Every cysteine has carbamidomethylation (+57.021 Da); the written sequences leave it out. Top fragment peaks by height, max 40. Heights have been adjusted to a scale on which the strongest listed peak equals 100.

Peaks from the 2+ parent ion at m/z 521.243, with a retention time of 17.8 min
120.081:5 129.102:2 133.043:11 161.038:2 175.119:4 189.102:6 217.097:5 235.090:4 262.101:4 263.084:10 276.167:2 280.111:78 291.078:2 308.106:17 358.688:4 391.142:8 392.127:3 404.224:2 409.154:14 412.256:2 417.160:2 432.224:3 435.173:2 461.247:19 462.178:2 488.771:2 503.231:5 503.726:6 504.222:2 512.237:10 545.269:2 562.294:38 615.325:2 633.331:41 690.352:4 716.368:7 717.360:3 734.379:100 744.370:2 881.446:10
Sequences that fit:
#1 CFTATGQTR (confidence 99%)
PTMs: only the fixed ones
Chemical formula: C42H68N14O15S
Intensity explained: 85%
Bonds covered: 8 of 8
Order not shown by the fragments: none
Assigned peaks: 175.119 [y1+] | 276.167 [y2+] | 404.224 [y3+] | 461.247 [y4+] | 562.294 [y5+] | 633.331 [y6+] | 734.379 [y7+] | 881.446 [y8+] | 308.106 [b2+] | 409.154 [b3+] | 545.269 [y5-NH3+] | 615.325 [y6-H2O+] | 716.368 [y7-H2O+] | 358.688 [y7-H2O++] | 432.224 [y8-H2O++] | 391.142 [b3-H2O+] | 462.178 [b4-H2O+] | 133.043 [a1+] | 280.111 [a2+] | 512.237 [prec-H2O++] | 120.081 [imm(F)]

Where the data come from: Conditions of this sample: run type: standard. Fragmentation was done with HCD. The peptides are synthetic standards.